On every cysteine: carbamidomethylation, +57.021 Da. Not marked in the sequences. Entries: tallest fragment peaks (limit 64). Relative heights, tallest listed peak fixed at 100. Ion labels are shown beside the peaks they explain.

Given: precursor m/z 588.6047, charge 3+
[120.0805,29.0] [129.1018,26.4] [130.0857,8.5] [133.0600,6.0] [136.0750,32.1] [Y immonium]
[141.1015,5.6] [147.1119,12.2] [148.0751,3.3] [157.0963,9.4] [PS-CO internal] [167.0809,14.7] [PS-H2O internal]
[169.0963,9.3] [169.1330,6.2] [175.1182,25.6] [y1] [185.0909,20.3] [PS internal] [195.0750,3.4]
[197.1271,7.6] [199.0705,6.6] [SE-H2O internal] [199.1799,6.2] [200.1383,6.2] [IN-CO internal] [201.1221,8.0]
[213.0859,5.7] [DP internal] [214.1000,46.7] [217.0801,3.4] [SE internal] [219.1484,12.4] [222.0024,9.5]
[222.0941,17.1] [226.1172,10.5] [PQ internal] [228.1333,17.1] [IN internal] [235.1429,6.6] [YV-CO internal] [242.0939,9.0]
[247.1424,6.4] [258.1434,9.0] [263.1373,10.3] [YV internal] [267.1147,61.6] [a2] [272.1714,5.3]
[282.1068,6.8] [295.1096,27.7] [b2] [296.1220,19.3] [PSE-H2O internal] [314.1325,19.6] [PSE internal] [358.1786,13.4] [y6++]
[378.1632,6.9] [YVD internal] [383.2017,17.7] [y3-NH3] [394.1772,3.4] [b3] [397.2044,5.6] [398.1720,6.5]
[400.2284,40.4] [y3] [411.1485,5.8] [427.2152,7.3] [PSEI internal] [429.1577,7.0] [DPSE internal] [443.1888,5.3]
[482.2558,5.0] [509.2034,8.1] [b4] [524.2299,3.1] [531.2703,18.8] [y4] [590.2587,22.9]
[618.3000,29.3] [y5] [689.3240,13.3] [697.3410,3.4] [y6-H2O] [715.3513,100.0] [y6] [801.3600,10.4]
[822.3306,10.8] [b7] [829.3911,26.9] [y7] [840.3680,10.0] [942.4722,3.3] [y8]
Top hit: MYVDPSEINPSMPQR (confidence 99%)
Modified residues: none
Chemical formula: C75H118N20O25S2
Precursor mass error: -5.4 ppm
Bond coverage: 10 of 14
Protein: 1-phosphatidylinositol 4,5-bisphosphate phosphodiesterase gamma-2 (Plcg2, Q8CIH5)
Residues: 758-772
Protein's organism: Mus musculus
Precursor neutral mass: 1762.792 Da
Residues whose order the peaks leave open: M1-Y2, P5-E7, P13-Q14

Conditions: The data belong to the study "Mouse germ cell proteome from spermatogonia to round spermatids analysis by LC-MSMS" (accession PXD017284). The biological material was derived from Mus musculus. Sample details: material: male germ cells; fraction: fraction 2. The peptides result from digestion with trypsin. For these measurements the instrument was Q Exactive HF and fragmentation was done by HCD.